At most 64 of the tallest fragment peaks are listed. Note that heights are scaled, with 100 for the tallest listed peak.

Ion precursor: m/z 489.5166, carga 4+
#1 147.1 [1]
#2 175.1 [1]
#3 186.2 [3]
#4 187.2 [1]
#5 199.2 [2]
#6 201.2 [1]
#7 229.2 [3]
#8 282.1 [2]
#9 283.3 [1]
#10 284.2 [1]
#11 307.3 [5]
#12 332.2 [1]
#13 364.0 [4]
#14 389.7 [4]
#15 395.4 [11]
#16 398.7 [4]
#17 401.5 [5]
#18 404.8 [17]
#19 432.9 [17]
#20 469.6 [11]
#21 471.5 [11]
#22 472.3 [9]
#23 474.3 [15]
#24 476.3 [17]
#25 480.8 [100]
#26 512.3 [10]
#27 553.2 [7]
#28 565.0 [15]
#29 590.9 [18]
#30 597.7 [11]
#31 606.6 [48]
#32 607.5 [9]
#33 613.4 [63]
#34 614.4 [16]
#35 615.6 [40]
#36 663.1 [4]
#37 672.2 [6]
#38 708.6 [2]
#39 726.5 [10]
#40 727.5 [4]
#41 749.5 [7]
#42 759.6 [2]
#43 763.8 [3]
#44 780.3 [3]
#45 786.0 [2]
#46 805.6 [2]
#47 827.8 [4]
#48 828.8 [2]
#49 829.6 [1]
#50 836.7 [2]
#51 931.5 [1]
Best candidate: [Carbamidomethyl]-KISKEELDQTLTDLHK
Match probability: 0.80
Alternative assignments: none of these, probability 0.20
Precursor neutral mass: 1954.037 Da
Fragment ions: b1 at 186.2, y5(2+) at 307.3, y6(2+) at 364.0, y10(3+) at 395.4, y8-18(2+) or y8-17(2+) at 469.6, y4 at 512.3, y14(3+) at 553.2, b9(2+) at 565.0, y15(3+) at 590.9, b10-18(2+) at 606.6, y5 at 613.4, y5 13C at 614.4, b10(2+) at 615.6, b11-18(2+) at 663.1, b11(2+) at 672.2, y6 at 726.5, y6 13C at 727.5, b13(2+) at 780.3, b14(2+) at 836.7

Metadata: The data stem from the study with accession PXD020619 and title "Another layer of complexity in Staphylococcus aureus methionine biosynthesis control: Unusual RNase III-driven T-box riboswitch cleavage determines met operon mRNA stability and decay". The biological source of the sample is Staphylococcus aureus subsp. aureus str. Newman. Digestion enzyme: trypsin. Low-resolution MS/MS; allow 0.5 m/z on fragment masses.